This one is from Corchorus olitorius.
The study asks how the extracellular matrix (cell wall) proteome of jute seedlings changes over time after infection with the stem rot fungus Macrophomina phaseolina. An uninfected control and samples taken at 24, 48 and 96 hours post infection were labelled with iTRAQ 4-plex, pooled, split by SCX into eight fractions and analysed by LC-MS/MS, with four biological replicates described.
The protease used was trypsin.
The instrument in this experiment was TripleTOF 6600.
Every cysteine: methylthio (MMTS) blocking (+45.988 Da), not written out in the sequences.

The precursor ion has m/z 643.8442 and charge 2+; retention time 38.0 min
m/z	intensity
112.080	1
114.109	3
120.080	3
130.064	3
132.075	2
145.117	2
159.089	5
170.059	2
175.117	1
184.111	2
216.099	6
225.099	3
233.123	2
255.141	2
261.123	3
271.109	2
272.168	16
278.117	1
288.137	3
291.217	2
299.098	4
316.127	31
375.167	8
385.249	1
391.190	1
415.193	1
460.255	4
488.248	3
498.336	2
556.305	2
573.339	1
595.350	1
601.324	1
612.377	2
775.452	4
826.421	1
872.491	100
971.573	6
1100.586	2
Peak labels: 175.117 y1, 272.168 y2, 385.249 y3, 498.336 y4, 612.377 y5, 872.491 y7, 971.573 y8, 1100.586 y9, 316.127 b2, 415.193 b3, 255.141 y2-NH3, 595.350 y5-NH3, 288.137 a2, 233.123 PY-CO internal, 261.123 PY internal, 375.167 PYN internal, 391.190 YNL internal, 488.248 PYNL internal, 601.324 PYNLL internal, 159.089 imm W
Likeliest peptide: WEVPYNLLPR
ID confidence: confident, 99%
Chemical formula: C62H91N15O15
Error: -6.3 ppm
Backbone bonds with an ion: 8 of 9
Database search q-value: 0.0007
Protein: Glycoside hydrolase, family 31 (COLO4_07916, A0A1R3KI75)
Location: 100-109
Neutral mass: 1285.674 Da
Residues the ladder does not order: P4-Y5